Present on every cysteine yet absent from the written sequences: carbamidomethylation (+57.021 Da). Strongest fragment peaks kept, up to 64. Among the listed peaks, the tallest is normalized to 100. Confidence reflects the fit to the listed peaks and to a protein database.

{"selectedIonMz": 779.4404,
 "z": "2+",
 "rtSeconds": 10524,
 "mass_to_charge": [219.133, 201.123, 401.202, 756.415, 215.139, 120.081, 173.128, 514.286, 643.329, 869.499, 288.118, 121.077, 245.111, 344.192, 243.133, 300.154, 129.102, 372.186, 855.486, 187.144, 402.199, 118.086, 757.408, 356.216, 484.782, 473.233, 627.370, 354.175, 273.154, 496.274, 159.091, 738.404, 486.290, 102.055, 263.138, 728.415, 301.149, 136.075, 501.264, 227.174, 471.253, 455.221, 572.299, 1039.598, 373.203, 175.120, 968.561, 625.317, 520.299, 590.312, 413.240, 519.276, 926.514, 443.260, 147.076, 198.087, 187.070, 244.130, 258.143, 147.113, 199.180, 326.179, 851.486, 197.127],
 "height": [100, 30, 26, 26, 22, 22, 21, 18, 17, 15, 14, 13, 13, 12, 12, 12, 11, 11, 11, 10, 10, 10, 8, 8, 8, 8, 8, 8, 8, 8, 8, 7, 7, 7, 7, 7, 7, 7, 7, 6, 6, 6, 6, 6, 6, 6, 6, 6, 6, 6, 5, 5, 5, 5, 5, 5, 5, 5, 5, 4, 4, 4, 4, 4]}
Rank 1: ITGEILEIVAGSGVTV
Estimated confidence: 99%
Mods: none | Molecular formula: C69H120N16O24 | Theoretical neutral mass: 1556.8661 Da | Intensity explained: 62% | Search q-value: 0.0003 | Species: Physcomitrium patens | Residues whose order the peaks leave open: I1-T2, G3-E4, G11-V14
Fragment matches:
mz,ion
219.133,y2
201.123,y2-H2O
401.202,b4
756.415,b7
215.139,b2
514.286,b5
869.499,b8
288.118,int(TGE)
243.133,int(EI)
300.154,int(GEI)
187.144,a2
118.086,y1
356.216,int(EIL)
627.370,b6
496.274,b5-H2O
738.404,b7-H2O
486.290,a5
102.055,imm E
728.415,a7
301.149,int(GSGV)
501.264,y6-H2O
227.174,int(IL)
572.299,y7-H2O
1039.598,b10
968.561,b9
590.312,y7
413.240,int(GEIL)
519.276,y6
187.070,int(GE)
244.130,int(SGV)
258.143,int(GVT)
199.180,int(IL-CO)
851.486,b8-H2O
197.127,b2-H2O

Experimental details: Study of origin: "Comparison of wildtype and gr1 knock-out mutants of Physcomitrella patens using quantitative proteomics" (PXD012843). Sampled organism(s): Physcomitrium patens. Conditions of this sample: material: protonema; treatment: high light; time: 1 h; mixed genotypes: wild type background (plastid roGFP2 sensor line) and gr1 knockout. Proteolysis was carried out with trypsin. Tandem mass spectra were obtained on Q Exactive by means of HCD fragmentation.